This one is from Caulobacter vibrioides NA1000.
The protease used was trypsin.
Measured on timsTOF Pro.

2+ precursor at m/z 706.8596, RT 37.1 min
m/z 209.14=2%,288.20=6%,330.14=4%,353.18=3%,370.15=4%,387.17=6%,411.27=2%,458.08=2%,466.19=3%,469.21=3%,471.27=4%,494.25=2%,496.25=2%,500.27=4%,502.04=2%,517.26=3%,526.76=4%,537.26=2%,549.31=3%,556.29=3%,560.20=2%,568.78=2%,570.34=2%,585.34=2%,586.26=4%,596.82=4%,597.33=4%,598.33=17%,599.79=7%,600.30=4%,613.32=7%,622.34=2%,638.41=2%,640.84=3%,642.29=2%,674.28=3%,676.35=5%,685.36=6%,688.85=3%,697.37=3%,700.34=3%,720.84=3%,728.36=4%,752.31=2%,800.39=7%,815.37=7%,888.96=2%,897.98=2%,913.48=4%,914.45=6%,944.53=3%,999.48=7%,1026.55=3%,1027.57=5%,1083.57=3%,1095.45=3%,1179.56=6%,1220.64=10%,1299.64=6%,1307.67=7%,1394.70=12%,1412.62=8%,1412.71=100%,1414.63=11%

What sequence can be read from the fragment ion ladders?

The precursor appears at m/z 706.8596 with charge 2+; its neutral mass is 1411.705 Da.

y series, C-terminal end first, starting from the mass of water plus a proton (19.018):
y(n) 330.14: +311.12 = an unread stretch
y(n) 387.17: +57.03 = G
y(n) 613.32: +226.15 = a mass that would fit L/I + L/I
y(n) 728.36: +115.04 = D
y(n) 815.37: +87.01 = S
y(n) 914.45: +99.08 = V
y(n) 1299.64: +385.19 = an unread stretch
Whole peptide (MH+) minus the last y ion: 113.07 = L/I

b ladder (N-terminus first), start = proton (1.007):
b(n) 598.33: +597.32 = an unread stretch
b(n) 685.36: +87.03 = S
b(n) 800.39: +115.03 = D
b(n) 913.48: +113.09 = L/I
b(n) 1026.55: +113.07 = L/I
b(n) 1083.57: +57.02 = G
b(n) 1220.64: +137.07 = H
b(n) 1307.67: +87.03 = S
What is left from the last b ion to MH+ less water: 87.03 = S

These steps get as far as L[385.19]VSDLLGHSS, leaving the gaps open. Each L may be isoleucine.

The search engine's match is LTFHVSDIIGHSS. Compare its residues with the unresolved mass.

The gap of 385.19 is TFH, calculated 385.175.
Total: 1411.710 Da calculated, 1411.705 Da from the precursor.

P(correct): 99%
Fragment assignments:
| m/z | ion |
|---|---|
| 330.14 | y3 +HSS |
| 387.17 | y4 +G |
| 613.32 | y6 +II |
| 728.36 | y7 +D |
| 815.37 | y8 +S |
| 914.45 | y9 +V |
| 599.79 | y11(2+) +FH |
| 1299.64 | y12 +T |
| 598.33 | b5 |
| 685.36 | b6 +S |
| 800.39 | b7 +D |
| 913.48 | b8 +I |
| 1026.55 | b9 +I |
| 1083.57 | b10 +G |
| 1220.64 | b11 +H |
| 1307.67 | b12 +S |
| 517.26 | y10-18(2+) |
| 570.34 | a5 |
| 1412.71 | precursor |